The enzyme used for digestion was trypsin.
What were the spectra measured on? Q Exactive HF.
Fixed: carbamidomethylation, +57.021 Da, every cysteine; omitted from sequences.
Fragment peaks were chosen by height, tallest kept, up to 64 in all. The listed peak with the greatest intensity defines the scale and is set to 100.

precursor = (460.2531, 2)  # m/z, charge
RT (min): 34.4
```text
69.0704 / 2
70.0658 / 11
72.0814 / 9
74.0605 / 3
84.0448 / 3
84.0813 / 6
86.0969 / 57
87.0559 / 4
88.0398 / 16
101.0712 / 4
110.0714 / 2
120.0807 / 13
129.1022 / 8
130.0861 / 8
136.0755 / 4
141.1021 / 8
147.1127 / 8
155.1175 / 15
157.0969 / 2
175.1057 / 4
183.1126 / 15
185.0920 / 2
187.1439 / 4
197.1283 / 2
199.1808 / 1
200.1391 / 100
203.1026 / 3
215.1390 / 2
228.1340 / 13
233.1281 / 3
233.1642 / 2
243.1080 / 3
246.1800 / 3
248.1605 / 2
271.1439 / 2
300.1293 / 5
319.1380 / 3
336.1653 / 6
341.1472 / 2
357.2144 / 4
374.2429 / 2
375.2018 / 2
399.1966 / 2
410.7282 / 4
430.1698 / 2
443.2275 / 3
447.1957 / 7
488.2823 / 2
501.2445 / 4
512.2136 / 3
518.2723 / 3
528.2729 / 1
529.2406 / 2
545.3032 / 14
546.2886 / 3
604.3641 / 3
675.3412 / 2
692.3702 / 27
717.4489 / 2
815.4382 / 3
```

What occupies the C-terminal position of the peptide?
K, that is, lysine.

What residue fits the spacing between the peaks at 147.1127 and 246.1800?
For a gap of 99.0673, the match is valine (V), with residue mass 99.0684.

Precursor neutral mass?
918.492 Da, where the mass equals 2 times (m/z − 1.00728).

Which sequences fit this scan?
NIFGNQVK
Conf.: 99%

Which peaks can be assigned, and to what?
72.0814: imm. V, 84.0448: imm. Q-NH3, 84.0813: imm. K-NH3, 86.0969: imm. L/I, 87.0559: a1, 101.0712: imm. Q, 120.0807: imm. F, 129.1022: y1-H2O, 130.0861: y1-NH3, 147.1127: y1, 200.1391: a2, 228.1340: b2, 243.1080: int(NQ), 246.1800: y2, 300.1293: int(GNQ), 319.1380: int(FGN), 357.2144: y3-NH3, 374.2429: y3, 375.2018: b3, 399.1966: int(GNQV), 447.1957: int(FGNQ), 488.2823: y4, 528.2729: y5-NH3, 529.2406: b5-NH3, 545.3032: y5, 675.3412: y6-NH3, 692.3702: y6

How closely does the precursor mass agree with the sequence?
The theoretical value, m/z 460.2534, yields a relative error of -0.7 ppm.